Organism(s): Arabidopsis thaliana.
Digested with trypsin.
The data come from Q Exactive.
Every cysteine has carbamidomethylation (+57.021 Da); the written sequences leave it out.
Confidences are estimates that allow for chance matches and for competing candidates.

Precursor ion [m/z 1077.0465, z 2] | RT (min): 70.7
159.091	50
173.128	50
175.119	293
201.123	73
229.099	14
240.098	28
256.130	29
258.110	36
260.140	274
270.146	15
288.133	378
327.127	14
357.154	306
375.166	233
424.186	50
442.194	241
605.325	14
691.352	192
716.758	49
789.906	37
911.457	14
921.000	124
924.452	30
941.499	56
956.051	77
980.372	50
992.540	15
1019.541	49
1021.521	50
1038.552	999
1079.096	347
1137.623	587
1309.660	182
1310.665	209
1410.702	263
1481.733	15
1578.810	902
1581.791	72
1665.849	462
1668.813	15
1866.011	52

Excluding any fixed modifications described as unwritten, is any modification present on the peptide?
No.

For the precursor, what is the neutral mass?
2152.078 Da = 2 × (m/z − 1.00728).

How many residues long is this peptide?
20 residues in total.

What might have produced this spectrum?
TWSISPATGDVPHLSCLGVR 99%

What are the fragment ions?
{"175.12": "y1", "691.35": "y6", "941.50": "y8", "1038.55": "y9", "1137.62": "y10", "1309.66": "y12", "1410.70": "y13", "1481.73": "y14", "1578.81": "y15", "789.91": "y15^2+", "1665.85": "y16", "288.13": "b2", "375.17": "b3", "1021.52": "y9-NH3", "357.15": "b3-H2O", "260.14": "a2", "173.13": "int(SI-CO)", "201.12": "int(SI)", "256.13": "int(SPA)", "270.15": "int(PAT)", "442.19": "int(PATGD)", "159.09": "W immonium", "1310.67": "y12 M+1"}

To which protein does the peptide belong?
Thiohydroximate-O-sulfate sulfur/sulfate-lyase (nitrile-forming) NSP1 (NSP1, Q9SDM9), residues 204 to 223; it is shared, with other genes numbering 3.

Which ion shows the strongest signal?
m/z 1038.552 is y9: the last 9 residues (PHLSCLGVR), charge 1+.